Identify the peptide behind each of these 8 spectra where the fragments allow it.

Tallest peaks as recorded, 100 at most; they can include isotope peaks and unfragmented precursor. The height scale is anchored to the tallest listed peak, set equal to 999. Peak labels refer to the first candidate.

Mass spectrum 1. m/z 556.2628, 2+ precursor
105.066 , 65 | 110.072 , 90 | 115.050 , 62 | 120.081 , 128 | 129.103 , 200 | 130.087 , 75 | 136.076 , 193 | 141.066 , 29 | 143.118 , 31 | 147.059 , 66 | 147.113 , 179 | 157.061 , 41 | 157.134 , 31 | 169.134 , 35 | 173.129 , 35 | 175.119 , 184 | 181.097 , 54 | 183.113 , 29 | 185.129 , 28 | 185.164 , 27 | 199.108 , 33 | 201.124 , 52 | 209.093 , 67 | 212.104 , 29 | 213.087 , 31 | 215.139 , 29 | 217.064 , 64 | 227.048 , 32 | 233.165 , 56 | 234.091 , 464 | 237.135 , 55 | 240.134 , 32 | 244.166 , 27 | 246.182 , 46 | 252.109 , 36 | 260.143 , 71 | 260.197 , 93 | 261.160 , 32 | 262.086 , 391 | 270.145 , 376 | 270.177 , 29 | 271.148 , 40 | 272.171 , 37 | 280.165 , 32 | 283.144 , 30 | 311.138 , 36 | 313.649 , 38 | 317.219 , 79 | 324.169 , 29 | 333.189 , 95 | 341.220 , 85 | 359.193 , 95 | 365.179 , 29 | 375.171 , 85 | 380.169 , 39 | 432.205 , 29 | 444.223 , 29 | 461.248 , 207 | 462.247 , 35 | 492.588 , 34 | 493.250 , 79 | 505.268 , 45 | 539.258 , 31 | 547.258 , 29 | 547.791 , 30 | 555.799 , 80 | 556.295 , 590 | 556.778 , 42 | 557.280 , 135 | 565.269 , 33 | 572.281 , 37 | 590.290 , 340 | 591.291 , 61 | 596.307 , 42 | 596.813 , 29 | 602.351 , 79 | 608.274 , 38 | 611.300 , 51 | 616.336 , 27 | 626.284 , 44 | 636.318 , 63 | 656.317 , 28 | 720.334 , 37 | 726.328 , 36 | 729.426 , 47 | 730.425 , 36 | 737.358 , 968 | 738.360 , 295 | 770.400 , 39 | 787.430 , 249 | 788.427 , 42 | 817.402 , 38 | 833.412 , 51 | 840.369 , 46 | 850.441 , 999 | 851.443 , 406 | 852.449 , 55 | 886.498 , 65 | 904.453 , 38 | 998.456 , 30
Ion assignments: 175.119 is y1, 333.189 is y3, 461.248 is y4, 590.290 is y5, 737.358 is y6, 850.441 is y7, 262.086 is b2, 375.171 is b3, 444.223 is y4-NH3, 572.281 is y5-H2O, 720.334 is y6-NH3, 833.412 is y7-NH3, 234.091 is a2, 547.258 is parent-H2O++, 233.165 is internal LF-CO, 261.160 is internal LF, 120.081 is imm. F, 462.247 is y4 M+1, 591.291 is y5 M+1, 738.360 is y6 M+1, 851.443 is y7 M+1, 852.449 is y7 M+2
Hits: {"SC[Propionamide]LFEQGTR": "65%", "something else": "35%"}

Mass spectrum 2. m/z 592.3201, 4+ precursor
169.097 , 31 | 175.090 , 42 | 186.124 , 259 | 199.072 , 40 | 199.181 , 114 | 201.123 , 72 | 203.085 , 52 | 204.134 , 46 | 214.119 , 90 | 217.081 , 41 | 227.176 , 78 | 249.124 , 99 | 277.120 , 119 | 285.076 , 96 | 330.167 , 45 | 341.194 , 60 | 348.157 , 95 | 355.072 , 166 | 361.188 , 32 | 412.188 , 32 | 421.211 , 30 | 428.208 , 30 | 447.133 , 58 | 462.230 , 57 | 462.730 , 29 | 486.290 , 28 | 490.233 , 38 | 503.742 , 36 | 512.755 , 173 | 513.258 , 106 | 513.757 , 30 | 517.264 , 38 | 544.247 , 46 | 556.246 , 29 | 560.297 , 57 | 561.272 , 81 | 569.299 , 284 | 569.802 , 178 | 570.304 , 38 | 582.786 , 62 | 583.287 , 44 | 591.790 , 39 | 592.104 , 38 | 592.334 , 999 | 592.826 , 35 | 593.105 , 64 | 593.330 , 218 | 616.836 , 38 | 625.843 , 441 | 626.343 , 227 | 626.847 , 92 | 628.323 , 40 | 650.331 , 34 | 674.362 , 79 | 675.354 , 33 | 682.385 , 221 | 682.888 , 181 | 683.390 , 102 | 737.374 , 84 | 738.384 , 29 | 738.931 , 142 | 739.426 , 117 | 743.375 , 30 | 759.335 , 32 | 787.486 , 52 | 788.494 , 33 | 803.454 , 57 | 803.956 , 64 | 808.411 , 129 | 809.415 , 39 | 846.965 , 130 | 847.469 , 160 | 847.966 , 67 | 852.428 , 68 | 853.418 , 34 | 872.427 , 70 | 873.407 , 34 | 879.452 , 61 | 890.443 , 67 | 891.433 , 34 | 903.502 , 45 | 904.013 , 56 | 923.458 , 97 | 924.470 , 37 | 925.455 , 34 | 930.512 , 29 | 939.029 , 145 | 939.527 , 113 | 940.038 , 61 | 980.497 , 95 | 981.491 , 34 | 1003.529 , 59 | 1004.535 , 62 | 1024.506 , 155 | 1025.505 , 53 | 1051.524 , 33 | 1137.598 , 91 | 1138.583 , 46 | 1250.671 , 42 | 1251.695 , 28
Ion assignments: 204.134 is y2, 341.194 is y3, 628.323 is y5, 852.428 is y7, 923.458 is y8, 462.230 is y8++, 1024.506 is y9, 512.755 is y9++, 1137.598 is y10, 569.299 is y10++, 1250.671 is y11, 625.843 is y11++, 682.385 is y12++, 738.931 is y13++, 803.454 is y14++, 846.965 is y15++, 903.502 is y16++, 939.029 is y17++, 214.119 is b2, 361.188 is b3, 490.233 is b4, 561.272 is b5, 674.362 is b6, 890.443 is b8, 1003.529 is b9, 503.742 is y9-H2O++, 560.297 is y10-H2O++, 616.836 is y11-H2O++, 930.512 is y17-NH3++, 544.247 is b5-NH3, 743.375 is b7-H2O, 872.427 is b8-H2O, 873.407 is b8-NH3, 1004.535 is b18-H2O++, 186.124 is a2, 199.181 is internal LI-CO, 201.123 is internal LS, 227.176 is internal LI, 249.124 is internal FE-CO, 277.120 is internal FE, 330.167 is internal LSE, 348.157 is internal FEA, 462.730 is y8++ M+1, 513.258 is y9++ M+1, 513.757 is y9++ M+2, 569.802 is y10++ M+1, 570.304 is y10++ M+2, 626.343 is y11++ M+1, 626.847 is y11++ M+2, 682.888 is y12++ M+1, 683.390 is y12++ M+2, 739.426 is y13++ M+1, 803.956 is y14++ M+1, 847.469 is y15++ M+1, 847.966 is y15++ M+2, 924.470 is y8 M+1, 939.527 is y17++ M+1, 1025.505 is y9 M+1
Hits: {"NVFEALSELIILTASHC[Propionamide]LHGK": "75%", "something else": "25%"}

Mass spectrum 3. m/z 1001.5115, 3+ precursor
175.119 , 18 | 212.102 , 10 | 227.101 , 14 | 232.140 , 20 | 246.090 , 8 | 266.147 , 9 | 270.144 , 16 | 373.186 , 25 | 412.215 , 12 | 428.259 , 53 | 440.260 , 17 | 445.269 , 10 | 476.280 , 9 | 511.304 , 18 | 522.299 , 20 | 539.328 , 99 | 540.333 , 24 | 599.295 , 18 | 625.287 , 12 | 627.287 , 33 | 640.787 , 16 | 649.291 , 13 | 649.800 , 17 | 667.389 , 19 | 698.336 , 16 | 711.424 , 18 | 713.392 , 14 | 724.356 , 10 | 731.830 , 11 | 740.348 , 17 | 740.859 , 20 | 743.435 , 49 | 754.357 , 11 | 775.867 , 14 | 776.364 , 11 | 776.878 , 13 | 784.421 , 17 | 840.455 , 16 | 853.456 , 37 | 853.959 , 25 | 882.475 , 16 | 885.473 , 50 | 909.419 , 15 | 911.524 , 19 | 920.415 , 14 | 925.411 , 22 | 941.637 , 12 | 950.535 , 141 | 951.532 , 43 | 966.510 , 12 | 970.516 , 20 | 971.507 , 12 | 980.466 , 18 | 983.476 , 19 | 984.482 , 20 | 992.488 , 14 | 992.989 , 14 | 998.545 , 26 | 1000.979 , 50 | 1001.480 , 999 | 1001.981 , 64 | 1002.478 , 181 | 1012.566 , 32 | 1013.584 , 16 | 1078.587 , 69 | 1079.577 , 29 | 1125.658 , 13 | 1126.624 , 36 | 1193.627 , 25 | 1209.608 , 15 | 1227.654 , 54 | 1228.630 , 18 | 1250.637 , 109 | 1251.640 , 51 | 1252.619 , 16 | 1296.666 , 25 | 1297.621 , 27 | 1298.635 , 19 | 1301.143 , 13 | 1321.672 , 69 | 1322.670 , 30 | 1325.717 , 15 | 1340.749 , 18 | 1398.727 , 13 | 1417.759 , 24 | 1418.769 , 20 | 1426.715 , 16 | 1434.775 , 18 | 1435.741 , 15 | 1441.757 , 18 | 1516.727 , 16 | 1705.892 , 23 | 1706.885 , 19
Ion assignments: no ion series assigned
Hits: unknown

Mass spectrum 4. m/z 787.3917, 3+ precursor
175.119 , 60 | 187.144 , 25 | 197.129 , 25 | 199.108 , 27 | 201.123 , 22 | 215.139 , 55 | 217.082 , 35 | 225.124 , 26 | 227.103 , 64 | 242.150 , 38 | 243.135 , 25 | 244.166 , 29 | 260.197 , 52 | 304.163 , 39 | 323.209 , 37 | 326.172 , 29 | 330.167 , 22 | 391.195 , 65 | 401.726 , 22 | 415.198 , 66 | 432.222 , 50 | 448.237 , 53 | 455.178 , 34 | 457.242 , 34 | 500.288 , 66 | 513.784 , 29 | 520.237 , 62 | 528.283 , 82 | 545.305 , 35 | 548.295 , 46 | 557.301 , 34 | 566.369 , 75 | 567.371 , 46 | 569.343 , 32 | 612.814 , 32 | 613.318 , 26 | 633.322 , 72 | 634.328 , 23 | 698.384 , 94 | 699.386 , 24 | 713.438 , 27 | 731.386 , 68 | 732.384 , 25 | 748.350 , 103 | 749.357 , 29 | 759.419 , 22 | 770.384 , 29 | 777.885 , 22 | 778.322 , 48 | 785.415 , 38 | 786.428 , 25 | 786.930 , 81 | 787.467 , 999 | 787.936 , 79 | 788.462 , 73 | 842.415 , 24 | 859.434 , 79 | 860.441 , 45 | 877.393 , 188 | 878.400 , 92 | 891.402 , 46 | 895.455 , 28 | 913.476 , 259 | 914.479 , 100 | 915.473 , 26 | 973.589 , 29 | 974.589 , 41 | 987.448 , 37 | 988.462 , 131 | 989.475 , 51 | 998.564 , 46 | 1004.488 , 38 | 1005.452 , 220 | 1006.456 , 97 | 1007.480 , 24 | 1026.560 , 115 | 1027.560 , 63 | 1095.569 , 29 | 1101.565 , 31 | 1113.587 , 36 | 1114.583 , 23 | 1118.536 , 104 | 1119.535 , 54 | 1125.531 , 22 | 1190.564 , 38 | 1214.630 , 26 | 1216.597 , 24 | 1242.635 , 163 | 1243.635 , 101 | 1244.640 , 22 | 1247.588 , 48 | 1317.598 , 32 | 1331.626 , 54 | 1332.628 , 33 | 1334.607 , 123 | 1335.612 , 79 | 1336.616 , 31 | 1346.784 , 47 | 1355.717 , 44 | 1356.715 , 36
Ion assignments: 175.119 is y1, 304.163 is y2, 391.195 is y3, 520.237 is y4, 633.322 is y5, 748.350 is y6, 877.393 is y7, 1005.452 is y8, 1118.536 is y9, 1247.588 is y10, 1334.607 is y11, 569.343 is b4, 698.384 is b5, 785.415 is b6, 913.476 is b7, 457.242 is b7++, 1026.560 is b8, 513.784 is b8++, 1113.587 is b9, 557.301 is b9++, 1242.635 is b10, 1355.717 is b11, 987.448 is y8-H2O, 448.237 is b7-H2O++, 548.295 is b9-H2O++, 612.814 is b10-H2O++, 998.564 is a8, 201.123 is internal IS, 215.139 is internal EL-CO, 217.082 is internal ES, 225.124 is internal EL-H2O, 242.150 is internal QI, 243.135 is internal EL, 330.167 is internal LES, 528.283 is internal RELE, 613.318 is b10-H2O++ M+1, 634.328 is y5 M+1, 699.386 is b5 M+1, 749.357 is y6 M+1, 878.400 is y7 M+1, 914.479 is b7 M+1, 1006.456 is y8 M+1, 1027.560 is b8 M+1, 1114.583 is b9 M+1, 1119.535 is y9 M+1, 1243.635 is b10 M+1, 1244.640 is b10 M+2, 1335.612 is y11 M+1, 1336.616 is y11 M+2, 1356.715 is b11 M+1
Hits: {"[Carbamidomethyl]-IRELESQISELQEDLESER": "40%", "IRE[Carbamidomethyl]LESQISELQEDLESER": "30%", "something else": "30%"}

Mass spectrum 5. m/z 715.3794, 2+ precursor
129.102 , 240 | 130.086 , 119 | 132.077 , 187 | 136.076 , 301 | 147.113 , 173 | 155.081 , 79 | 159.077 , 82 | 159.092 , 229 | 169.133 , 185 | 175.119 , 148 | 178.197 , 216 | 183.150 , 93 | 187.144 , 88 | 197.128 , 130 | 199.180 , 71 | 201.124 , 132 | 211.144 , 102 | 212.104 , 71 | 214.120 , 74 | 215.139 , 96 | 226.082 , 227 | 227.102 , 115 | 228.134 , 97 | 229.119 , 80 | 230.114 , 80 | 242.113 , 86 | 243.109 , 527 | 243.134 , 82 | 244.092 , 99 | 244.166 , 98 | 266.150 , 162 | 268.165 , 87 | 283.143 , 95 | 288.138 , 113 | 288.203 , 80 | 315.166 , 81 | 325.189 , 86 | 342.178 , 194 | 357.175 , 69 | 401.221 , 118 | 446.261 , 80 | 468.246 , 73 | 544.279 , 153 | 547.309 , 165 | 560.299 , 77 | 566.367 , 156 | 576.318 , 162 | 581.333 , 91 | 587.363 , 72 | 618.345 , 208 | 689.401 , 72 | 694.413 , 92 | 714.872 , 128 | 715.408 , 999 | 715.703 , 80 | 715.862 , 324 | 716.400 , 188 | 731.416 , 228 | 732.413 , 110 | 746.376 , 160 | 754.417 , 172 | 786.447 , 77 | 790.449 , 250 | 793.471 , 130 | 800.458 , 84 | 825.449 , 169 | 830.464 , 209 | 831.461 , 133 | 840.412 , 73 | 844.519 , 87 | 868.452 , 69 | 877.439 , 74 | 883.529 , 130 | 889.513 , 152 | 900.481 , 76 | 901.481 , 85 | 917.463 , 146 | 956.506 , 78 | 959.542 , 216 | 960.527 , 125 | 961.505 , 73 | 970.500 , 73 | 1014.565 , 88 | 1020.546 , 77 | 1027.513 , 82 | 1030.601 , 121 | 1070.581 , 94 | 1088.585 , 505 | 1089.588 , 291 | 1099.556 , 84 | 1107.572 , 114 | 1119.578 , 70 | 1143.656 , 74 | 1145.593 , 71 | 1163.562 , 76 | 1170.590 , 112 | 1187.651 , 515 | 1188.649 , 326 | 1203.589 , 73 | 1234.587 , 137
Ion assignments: 147.113 is y1, 446.261 is y3, 547.309 is y4, 618.345 is y5, 844.519 is y7, 959.542 is y8, 1088.585 is y9, 1187.651 is y10, 243.109 is b2, 342.178 is b3, 129.102 is y1-H2O, 130.086 is y1-NH3, 315.166 is y2-H2O, 1070.581 is y9-H2O, 226.082 is b2-NH3, 357.175 is internal QVE, 1089.588 is y9 M+1, 1188.649 is y10 M+1
Hits: {"NQVEDLLATLE[Carbamidomethyl]K": "75%", "something else": "25%"}

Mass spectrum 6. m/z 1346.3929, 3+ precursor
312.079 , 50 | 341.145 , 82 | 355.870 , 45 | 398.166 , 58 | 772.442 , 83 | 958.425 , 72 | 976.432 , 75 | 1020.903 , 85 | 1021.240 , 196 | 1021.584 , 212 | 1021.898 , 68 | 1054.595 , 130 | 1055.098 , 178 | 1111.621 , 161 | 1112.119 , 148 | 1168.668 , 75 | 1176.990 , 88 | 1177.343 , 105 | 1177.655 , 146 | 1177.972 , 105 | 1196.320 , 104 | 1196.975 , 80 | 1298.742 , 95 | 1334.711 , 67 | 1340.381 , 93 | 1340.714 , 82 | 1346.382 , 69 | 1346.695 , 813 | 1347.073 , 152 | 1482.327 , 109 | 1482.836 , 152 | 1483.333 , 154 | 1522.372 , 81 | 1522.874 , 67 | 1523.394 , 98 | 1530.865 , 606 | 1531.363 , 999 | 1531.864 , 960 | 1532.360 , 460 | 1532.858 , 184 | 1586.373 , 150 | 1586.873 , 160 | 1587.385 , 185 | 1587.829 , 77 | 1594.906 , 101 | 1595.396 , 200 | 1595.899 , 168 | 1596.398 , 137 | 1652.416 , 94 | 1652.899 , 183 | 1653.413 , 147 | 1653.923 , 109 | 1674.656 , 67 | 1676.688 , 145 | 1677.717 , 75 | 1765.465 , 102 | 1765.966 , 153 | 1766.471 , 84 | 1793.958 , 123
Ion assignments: 772.442 is y6, 1054.595 is y19++, 1111.621 is y20++, 1482.327 is y27++, 1530.865 is y28++, 1594.906 is y29++, 1652.416 is y30++, 976.432 is b10, 1793.958 is y16-NH3, 1522.372 is y28-NH3++, 1586.373 is y29-NH3++, 958.425 is b10-H2O, 1340.381 is parent-NH3+++, 341.145 is internal DQP, 1055.098 is y19++ M+1, 1112.119 is y20++ M+1, 1340.714 is parent-NH3+++ M+1, 1482.836 is y27++ M+1, 1483.333 is y27++ M+2, 1522.874 is y28-NH3++ M+1, 1531.363 is y28++ M+1, 1531.864 is y28++ M+2, 1532.360 is y28++ M+3, 1586.873 is y29-NH3++ M+1, 1587.385 is y29-NH3++ M+2, 1595.396 is y29++ M+1, 1595.899 is y29++ M+2, 1596.398 is y29++ M+3
Hits: {"YSVTGPGADQPPTGIFIINPISGQLSVTKPLDREQIAR isolated at M+1": "60%", "something else": "40%"}

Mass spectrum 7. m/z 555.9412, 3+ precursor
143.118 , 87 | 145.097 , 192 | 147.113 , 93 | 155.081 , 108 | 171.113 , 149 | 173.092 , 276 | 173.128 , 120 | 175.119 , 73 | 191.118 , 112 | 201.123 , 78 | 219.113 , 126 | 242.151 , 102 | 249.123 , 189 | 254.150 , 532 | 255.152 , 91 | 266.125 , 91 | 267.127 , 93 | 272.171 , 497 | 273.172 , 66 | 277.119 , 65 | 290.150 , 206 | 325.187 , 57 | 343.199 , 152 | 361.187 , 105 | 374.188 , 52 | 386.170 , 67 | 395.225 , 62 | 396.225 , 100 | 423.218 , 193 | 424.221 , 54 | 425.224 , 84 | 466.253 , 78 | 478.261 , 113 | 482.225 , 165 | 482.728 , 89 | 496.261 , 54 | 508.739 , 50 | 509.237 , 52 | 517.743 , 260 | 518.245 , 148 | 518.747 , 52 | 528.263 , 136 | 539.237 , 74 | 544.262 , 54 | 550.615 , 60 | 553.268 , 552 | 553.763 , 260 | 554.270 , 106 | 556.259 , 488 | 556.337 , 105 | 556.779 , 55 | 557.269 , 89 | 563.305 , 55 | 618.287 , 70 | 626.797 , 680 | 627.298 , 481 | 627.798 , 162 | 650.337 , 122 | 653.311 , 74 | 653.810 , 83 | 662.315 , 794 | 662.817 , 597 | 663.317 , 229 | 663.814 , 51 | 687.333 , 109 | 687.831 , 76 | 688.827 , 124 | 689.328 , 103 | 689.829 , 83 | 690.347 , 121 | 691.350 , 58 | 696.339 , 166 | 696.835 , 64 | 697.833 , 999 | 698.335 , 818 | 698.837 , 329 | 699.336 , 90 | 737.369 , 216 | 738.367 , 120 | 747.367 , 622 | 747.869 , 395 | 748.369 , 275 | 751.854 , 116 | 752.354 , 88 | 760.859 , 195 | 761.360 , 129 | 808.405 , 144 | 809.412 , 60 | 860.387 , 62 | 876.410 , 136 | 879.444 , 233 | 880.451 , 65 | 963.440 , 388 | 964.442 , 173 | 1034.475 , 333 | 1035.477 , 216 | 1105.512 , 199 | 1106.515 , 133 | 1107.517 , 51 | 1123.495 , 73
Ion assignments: 175.119 is y1, 272.171 is y2, 496.261 is y4, 690.347 is y5, 747.367 is y6, 374.188 is y6++, 876.410 is y7, 963.440 is y8, 482.225 is y8++, 1034.475 is y9, 517.743 is y9++, 1105.512 is y10, 553.268 is y10++, 626.797 is y11++, 662.315 is y12++, 173.092 is b2, 343.199 is b4, 697.833 is b14++, 478.261 is y4-H2O, 508.739 is y9-H2O++, 509.237 is y9-NH3++, 544.262 is y10-H2O++, 618.287 is y11-NH3++, 653.311 is y12-H2O++, 653.810 is y12-NH3++, 155.081 is b2-H2O, 254.150 is b3-H2O, 325.187 is b4-H2O, 396.225 is b5-H2O, 688.827 is b14-H2O++, 145.097 is a2, 143.118 is internal VA-CO, 171.113 is internal VA, 173.128 is internal TV-CO, 191.118 is internal AF-CO, 201.123 is internal TV, 219.113 is internal AF, 242.151 is internal VAA, 290.150 is internal AAF, 361.187 is internal AAFA, 255.152 is b3-H2O M+1, 273.172 is y2 M+1, 482.728 is y8++ M+1, 518.245 is y9++ M+1, 518.747 is y9++ M+2, 627.298 is y11++ M+1, 627.798 is y11++ M+2, 662.817 is y12++ M+1, 663.317 is y12++ M+2, 663.814 is y12++ M+3, 689.328 is b14-H2O++ M+1, 689.829 is b14-H2O++ M+2, 691.350 is y5 M+1, 698.335 is b14++ M+1, 698.837 is b14++ M+2, 699.336 is b14++ M+3, 748.369 is y6 M+1, 964.442 is y8 M+1, 1035.477 is y9 M+1, 1106.515 is y10 M+1, 1107.517 is y10 M+2
Hits: {"ATVAAFAASEGH[Carbamidomethyl]SHPR": "40%", "ATVAAFAASEGHSH[Carbamidomethyl]PR": "30%", "something else": "30%"}

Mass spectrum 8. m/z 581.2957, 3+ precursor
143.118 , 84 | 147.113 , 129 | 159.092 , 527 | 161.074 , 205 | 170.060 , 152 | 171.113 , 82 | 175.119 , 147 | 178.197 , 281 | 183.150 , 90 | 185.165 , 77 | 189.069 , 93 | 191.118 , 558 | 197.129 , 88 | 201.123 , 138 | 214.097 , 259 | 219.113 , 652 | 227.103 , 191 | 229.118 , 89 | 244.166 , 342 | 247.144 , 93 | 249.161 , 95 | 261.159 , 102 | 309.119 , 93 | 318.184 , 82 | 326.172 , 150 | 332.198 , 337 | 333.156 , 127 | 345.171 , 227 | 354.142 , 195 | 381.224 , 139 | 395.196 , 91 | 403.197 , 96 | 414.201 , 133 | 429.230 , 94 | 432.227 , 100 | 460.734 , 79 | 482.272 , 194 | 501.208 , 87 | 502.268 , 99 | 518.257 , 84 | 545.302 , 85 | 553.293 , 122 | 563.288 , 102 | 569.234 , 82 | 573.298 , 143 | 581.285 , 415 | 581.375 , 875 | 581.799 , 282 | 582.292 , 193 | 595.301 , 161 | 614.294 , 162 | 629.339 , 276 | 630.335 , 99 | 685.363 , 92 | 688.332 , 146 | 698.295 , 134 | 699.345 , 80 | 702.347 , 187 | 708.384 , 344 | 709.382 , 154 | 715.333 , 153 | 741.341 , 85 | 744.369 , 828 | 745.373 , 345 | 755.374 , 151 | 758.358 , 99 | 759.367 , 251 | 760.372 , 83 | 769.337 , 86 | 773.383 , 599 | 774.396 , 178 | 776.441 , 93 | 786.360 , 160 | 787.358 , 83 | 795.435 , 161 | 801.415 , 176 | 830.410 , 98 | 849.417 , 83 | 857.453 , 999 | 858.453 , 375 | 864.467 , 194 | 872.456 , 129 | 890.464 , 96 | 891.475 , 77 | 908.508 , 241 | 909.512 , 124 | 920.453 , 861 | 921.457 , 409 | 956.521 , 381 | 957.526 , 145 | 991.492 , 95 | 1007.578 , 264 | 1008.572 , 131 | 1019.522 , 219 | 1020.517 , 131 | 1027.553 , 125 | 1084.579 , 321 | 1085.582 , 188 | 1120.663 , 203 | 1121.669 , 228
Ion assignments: 147.113 is y1, 244.166 is y2, 381.224 is y3, 191.118 is y3++, 482.272 is y4, 629.339 is y5, 744.369 is y6, 857.453 is y7, 429.230 is y7++, 956.521 is y8, 1027.553 is y9, 1084.579 is y10, 685.363 is y13++, 786.360 is b7, 698.295 is b6-NH3, 769.337 is b7-NH3, 741.341 is b13-NH3++, 345.171 is a2, 758.358 is a7, 501.208 is internal DFTH, 159.092 is imm. W, 745.373 is y6 M+1, 787.358 is b7 M+1, 858.453 is y7 M+1, 957.526 is y8 M+1, 1085.582 is y10 M+1
Hits: {"WWN[Deamidated]GIGAVLDFTHPK": "98%"}
Calculated mass: 1740.8624 Da
Protein: Myogenesis-regulating glycosidase (MYORG, Q6NSJ0)

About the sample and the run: organism=Homo sapiens. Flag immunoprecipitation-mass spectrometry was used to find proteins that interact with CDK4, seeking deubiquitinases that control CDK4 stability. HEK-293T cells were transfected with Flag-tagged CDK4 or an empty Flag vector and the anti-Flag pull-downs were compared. Sample conditions: strain: HEK-293T; material: cells; genotype: Flag-CDK4 overexpression; treatment: anti-Flag immunoprecipitation; time: 48 h after transfection; extract: Flag M2-agarose pull-down, SDS-PAGE. The protein sample was treated with trypsin for digestion. Data were collected with HCD fragmentation on Orbitrap Fusion Lumos.